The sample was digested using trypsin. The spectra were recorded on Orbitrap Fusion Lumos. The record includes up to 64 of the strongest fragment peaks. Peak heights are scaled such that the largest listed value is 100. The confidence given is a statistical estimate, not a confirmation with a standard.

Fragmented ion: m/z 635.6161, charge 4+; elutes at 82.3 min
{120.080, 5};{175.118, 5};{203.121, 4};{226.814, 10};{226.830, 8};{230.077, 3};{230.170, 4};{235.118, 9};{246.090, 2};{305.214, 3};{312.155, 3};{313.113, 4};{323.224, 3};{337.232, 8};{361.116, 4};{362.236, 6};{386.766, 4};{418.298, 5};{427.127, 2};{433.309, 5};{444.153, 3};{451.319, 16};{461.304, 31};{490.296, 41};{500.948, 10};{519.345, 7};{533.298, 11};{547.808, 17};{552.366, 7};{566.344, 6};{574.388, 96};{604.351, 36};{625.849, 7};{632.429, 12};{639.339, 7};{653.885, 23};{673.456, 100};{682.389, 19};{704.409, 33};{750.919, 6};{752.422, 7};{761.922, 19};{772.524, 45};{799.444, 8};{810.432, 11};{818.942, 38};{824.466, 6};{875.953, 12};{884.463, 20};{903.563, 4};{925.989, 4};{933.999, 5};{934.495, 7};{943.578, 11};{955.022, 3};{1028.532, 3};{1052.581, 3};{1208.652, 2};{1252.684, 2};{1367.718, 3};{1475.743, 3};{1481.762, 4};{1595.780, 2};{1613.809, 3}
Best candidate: [TMTpro]-GVLVVMNDTVLDGRDVTK[TMTpro] (0.99)
PTMs: a TMTpro tag on the N-terminus and a TMTpro tag on K18 | Elemental formula: C98[13C]14H193N25[15N]4O34S | Precursor mass error: +0.6 ppm | Share of listed intensity explained: 72% | Backbone bonds with an ion: 14 of 17 | Precursor neutral mass: 2538.435 Da | Residues the ladder does not order: G13-V16
Fragment annotation: 451.32 = y1, 552.37 = y2, 490.30 = y6^2+, 547.81 = y7^2+, 604.35 = y8^2+, 653.89 = y9^2+, 704.41 = y10^2+, 761.92 = y11^2+, 818.94 = y12^2+, 884.46 = y13^2+, 934.00 = y14^2+, 362.24 = b1, 461.30 = b2, 574.39 = b3, 673.46 = b4, 772.52 = b5, 903.56 = b6, 810.43 = y12-NH3^2+, 875.95 = y13-NH3^2+, 433.31 = a2, 230.08 = internal ND, 246.09 = internal MN, 361.12 = internal MND, 305.21 = intact tag, 934.50 = y14^2+ iso1